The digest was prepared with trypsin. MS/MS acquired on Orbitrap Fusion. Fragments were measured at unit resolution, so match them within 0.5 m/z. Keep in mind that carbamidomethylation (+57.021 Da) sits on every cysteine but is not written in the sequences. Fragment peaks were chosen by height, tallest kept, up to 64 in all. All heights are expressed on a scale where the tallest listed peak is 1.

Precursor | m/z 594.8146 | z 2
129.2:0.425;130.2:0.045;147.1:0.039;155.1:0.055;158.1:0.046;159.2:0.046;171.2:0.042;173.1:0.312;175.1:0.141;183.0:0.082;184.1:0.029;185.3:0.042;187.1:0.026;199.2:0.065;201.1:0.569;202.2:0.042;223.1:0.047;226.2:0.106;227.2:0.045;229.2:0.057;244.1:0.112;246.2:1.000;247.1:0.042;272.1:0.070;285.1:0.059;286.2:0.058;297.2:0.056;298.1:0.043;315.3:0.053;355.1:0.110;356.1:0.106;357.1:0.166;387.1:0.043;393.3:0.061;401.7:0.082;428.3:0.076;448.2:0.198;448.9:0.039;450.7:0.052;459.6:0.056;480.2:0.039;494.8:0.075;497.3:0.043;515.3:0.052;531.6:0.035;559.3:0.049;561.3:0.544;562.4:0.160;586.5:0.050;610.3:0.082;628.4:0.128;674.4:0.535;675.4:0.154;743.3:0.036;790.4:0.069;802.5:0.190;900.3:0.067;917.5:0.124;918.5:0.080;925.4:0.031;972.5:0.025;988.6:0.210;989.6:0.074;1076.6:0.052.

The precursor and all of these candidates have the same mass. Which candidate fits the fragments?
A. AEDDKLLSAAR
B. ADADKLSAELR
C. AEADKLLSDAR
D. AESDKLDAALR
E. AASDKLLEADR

C, sequence AEADKLLSDAR. The b and y ion matches total 8 for A, 4 for B, 17 for C, 7 for D and 5 for E.

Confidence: 0.99
Marked peaks: y2+ at 246.2 | b2+ at 201.1 | y5+ at 561.3 | y6+ at 674.4 | a2+ at 173.1 | y9+ at 988.6 | y4+ at 448.2 | y7+ at 802.5 | y5+ iso1 at 562.4 | y6+ iso1 at 675.4 | y1+ at 175.1 | b6+ at 628.4 | y8+ at 917.5 | a3+ at 244.1 | b6-H2O+ at 610.3 | b2-H2O+ at 183.0 | y7++ at 401.7 | y8+ iso1 at 918.5 | y9++ at 494.8 | y9+ iso1 at 989.6 | b3+ at 272.1 | y2-NH3+ at 229.2 | b5+ at 515.3 | y10++ at 559.3 | y1-NH3+ at 158.1 | b5-H2O+ at 497.3 | b4+ at 387.1 | b9-H2O+ at 925.4